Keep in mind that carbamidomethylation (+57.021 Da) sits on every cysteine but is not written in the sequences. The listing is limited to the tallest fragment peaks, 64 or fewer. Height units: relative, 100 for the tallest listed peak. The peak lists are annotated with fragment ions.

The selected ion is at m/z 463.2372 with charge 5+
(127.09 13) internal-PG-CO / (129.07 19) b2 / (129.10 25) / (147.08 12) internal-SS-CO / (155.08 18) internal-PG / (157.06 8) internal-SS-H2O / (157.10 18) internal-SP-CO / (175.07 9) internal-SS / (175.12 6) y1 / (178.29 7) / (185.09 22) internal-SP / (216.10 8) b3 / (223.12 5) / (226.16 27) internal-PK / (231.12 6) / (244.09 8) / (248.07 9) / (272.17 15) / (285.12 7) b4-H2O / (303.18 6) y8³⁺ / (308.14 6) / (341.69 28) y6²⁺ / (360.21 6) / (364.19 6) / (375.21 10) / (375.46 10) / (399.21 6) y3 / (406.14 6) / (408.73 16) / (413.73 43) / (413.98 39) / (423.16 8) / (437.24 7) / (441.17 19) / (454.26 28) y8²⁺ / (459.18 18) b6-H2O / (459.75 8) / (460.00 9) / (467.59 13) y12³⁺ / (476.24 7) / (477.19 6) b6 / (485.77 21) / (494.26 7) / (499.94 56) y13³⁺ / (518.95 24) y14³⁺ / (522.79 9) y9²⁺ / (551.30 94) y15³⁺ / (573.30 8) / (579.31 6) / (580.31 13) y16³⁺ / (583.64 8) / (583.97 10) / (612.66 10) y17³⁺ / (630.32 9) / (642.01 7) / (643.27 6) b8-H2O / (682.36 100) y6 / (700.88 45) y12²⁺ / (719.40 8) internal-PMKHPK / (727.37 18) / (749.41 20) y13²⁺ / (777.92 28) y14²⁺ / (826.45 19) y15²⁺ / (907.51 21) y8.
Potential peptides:
- AGSSSSPSPGPPMKHPKPSVHSR 99%
Monoisotopic mass: 2311.1491 Da
Explained intensity: 66%
Backbone bonds with an ion: 13 of 22
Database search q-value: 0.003
From protein: Nuclear transition protein 2 (Tnp2, P11378)
Observed mass: 2311.150 Da
Order not shown by the fragments: A1-G2, P12-K14, P16-K17, P18-V20, H21-S22

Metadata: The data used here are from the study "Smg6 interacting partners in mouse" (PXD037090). The material is from Mus musculus. Experimental condition: material: chromatoid body from testis; genotype: control (Smg6 floxed, Ngn3-Cre negative); extract: DDX4 immunoprecipitation (chromatoid body isolation). Proteins were proteolysed with trypsin. Measured on LTQ Orbitrap Elite (HCD).